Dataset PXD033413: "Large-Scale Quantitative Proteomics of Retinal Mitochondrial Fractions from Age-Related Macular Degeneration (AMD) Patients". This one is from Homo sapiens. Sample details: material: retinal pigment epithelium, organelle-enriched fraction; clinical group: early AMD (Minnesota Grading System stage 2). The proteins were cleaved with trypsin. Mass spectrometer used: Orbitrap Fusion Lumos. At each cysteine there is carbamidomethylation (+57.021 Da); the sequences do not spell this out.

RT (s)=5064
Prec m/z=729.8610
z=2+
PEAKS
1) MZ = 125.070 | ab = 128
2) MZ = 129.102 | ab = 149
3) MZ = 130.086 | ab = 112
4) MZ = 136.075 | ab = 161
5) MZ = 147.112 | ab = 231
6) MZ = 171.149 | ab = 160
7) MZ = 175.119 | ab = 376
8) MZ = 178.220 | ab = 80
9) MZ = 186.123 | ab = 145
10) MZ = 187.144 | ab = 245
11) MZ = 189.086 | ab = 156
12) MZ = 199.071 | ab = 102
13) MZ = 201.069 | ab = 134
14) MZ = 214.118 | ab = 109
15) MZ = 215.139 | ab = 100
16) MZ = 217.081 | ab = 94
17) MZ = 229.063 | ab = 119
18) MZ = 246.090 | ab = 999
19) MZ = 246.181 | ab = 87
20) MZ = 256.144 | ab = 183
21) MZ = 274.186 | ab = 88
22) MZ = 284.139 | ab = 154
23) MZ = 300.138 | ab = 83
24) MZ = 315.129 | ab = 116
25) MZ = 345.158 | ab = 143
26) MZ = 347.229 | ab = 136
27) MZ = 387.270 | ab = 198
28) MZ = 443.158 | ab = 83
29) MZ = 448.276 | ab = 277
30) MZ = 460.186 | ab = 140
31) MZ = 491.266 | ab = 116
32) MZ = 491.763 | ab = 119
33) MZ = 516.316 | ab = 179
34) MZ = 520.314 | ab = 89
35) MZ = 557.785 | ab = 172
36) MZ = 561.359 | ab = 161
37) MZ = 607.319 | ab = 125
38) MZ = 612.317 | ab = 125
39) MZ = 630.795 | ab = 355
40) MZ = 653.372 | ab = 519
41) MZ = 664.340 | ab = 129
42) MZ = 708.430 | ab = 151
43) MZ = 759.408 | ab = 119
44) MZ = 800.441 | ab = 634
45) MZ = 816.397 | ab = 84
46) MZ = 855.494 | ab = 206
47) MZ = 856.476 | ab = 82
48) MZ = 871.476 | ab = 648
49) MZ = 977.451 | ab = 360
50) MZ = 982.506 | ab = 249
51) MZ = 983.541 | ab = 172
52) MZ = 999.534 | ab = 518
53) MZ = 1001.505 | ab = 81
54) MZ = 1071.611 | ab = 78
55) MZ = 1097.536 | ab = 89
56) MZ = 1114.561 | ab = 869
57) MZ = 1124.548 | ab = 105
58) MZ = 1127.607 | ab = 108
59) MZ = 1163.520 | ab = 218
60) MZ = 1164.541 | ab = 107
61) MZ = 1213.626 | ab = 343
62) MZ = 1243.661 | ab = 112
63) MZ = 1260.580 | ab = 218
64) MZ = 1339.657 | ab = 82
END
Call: MNVDQAFHELVR
How sure: 99%
Other candidates: -
Elemental formula: C63H99N19O19S | Cleavages seen: 11 of 11 | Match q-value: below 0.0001 | Source protein: Ras-related protein R-Ras2 (RRAS2, P62070) | Protein positions: 162-173 | Neutral mass: 1457.707 Da
Fragment annotation:
y(1): 175.119
internal NV-28: 186.123
internal NV: 214.118
b(2)-17: 229.063
b(2): 246.090
y(2): 274.186
internal DQA: 315.129
b(3): 345.158
y(3): 387.270
b(4)-17: 443.158
b(4): 460.186
y(8)-18^2: 491.266
y(8)-17^2: 491.763
y(4): 516.316
y(9)^2: 557.785
y(10)^2: 607.319
y(5): 653.372
y(11)^2: 664.340
y(6): 800.441
y(7): 871.476
y(8)-17: 982.506
y(8): 999.534
y(9)-17: 1097.536
y(9): 1114.561
y(10): 1213.626
Likely interfering peptide: DTNGSQFFITTVK (2+), giving y(1) 147.112, b(2) 217.081, y(2) 246.181, y(3) 347.229, y(4) 448.276, y(5) 561.359, y(6) 708.430, y(7) 855.494, y(10) 1127.607